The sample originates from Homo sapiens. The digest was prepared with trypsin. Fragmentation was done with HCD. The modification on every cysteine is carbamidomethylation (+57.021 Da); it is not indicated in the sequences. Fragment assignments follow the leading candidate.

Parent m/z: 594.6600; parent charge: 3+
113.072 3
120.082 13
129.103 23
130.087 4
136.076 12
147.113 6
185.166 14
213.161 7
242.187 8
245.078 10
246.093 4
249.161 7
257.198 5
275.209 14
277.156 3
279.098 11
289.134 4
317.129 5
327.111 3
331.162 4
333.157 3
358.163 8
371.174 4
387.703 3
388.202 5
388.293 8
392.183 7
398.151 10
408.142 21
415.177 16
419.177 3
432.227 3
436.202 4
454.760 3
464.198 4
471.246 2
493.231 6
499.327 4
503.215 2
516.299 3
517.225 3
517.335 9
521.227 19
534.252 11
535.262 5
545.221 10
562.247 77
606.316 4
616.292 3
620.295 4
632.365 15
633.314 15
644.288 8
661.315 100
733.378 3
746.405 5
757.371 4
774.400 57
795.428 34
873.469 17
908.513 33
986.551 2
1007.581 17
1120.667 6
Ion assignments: [(147.113, "y1"), (275.209, "y2"), (388.293, "y3"), (517.335, "y4"), (632.365, "y5"), (795.428, "y6"), (908.513, "y7"), (454.760, "y7(2+)"), (1007.581, "y8"), (1120.667, "y9"), (129.103, "y1-H2O"), (130.087, "y1-NH3"), (257.198, "y2-H2O"), (499.327, "y4-H2O"), (327.111, "b4-H2O"), (398.151, "b5-H2O"), (545.221, "b6-H2O"), (644.288, "b7-H2O"), (757.371, "b8-H2O"), (246.093, "int(MGG)"), (317.129, "int(MGGA)"), (333.157, "int(GGAF)"), (358.163, "int(DEI)"), (392.183, "int(LYD)"), (408.142, "int(YDE)"), (521.227, "int(LYDE)"), (120.082, "immonium F"), (136.076, "immonium Y")]
Rank 1: [Acetyl]-GMGGAFVLVLYDEIKK 0.50; [Acetyl]-GMGGAFVLVLYDELKK 0.50
Measured neutral mass: 1780.958 Da